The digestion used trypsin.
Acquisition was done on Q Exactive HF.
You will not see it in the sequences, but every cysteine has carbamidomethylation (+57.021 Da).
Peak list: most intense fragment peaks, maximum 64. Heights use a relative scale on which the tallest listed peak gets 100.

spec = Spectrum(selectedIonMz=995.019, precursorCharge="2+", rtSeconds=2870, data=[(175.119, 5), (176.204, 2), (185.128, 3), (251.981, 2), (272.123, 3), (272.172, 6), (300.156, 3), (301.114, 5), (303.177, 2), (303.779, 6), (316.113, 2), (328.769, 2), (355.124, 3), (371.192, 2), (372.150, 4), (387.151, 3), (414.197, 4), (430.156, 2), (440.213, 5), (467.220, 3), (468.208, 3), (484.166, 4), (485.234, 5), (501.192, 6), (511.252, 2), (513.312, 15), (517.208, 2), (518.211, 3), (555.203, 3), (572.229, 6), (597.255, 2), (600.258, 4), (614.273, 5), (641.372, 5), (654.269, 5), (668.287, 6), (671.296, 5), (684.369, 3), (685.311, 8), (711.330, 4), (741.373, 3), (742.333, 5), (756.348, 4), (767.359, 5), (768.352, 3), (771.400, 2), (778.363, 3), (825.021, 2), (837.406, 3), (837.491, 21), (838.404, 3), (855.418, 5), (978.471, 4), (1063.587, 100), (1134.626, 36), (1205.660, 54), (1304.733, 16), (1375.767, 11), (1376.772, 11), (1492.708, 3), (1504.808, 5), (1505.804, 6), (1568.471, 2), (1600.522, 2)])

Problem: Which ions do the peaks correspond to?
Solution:
175.119 → y1 +R
303.177 → y2 +Q
513.312 → y4 +PL
641.372 → y5 +Q
837.491 → y7 +PV
1063.587 → y9 +PE
1134.626 → y10 +A
1205.660 → y11 +A
1304.733 → y12 +V
1375.767 → y13 +A
1504.808 → y14 +E
185.128 → b2 +LA
414.197 → b4 +ND
485.234 → b5 +A
614.273 → b6 +E
685.311 → b7 +A
855.418 → b9 +VA
467.220 → b5-H2O
468.208 → b5-NH3
597.255 → b6-NH3
668.287 → b7-NH3
767.359 → b8-NH3
837.406 → b9-H2O
272.123 → int. AEA
300.156 → int. EAV
301.114 → int. AND
316.113 → int. DAE
371.192 → int. AEAV
372.150 → int. ANDA
387.151 → int. DAEA
430.156 → int. NDAE
838.404 → b9-H2O M+1
1376.772 → y13 M+1
1505.804 → y14 M+1

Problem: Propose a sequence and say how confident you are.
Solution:
1) LANDAEAVAAPEPVQPLQR	0.90

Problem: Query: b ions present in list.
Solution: b2, b4, b5, b6, b7 and b9.

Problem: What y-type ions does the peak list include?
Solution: y1, y2, y4, y5, y7, y9, y10, y11, y12, y13 and y14.